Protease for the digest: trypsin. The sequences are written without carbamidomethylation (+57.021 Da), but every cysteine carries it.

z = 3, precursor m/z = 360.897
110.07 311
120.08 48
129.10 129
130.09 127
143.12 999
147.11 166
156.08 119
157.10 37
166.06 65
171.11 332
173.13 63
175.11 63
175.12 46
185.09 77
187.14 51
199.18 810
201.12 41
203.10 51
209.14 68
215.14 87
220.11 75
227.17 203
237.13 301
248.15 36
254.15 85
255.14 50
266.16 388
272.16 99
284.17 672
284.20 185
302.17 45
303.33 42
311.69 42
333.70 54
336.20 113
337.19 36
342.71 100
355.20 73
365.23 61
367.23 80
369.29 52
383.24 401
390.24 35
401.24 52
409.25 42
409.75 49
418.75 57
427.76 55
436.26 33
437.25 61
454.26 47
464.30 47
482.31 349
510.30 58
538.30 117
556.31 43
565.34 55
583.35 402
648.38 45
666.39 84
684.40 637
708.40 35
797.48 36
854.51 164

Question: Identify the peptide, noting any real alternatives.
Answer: LLGLTTVVHK
Assignment confidence: almost certain

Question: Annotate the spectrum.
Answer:
  147.11 y1
  284.17 y2
  383.24 y3
  482.31 y4
  583.35 y5
  684.40 y6
  342.71 y6^2
  797.48 y7
  854.51 y8
  427.76 y8^2
  227.17 b2
  284.20 b3
  129.10 y1-18
  130.09 y1-17
  266.16 y2-18
  365.23 y3-18
  464.30 y4-18
  565.34 y5-18
  666.39 y6-18
  333.70 y6-18^2
  390.24 y7-18^2
  418.75 y8-18^2
  199.18 a2
  143.12 int LG-28
  171.11 int LG
  173.13 int TV-28
  175.11 int TT-28
  185.09 int TT-18
  187.14 int LT-28
  201.12 int TV
  203.10 int TT
  209.14 int VH-28
  215.14 int LT
  237.13 int VH
  254.15 int GLT-18
  272.16 int GLT
  302.17 int TTV
  336.20 int VVH
  401.24 int TTVV
  437.25 int TVVH
  110.07 Imm-H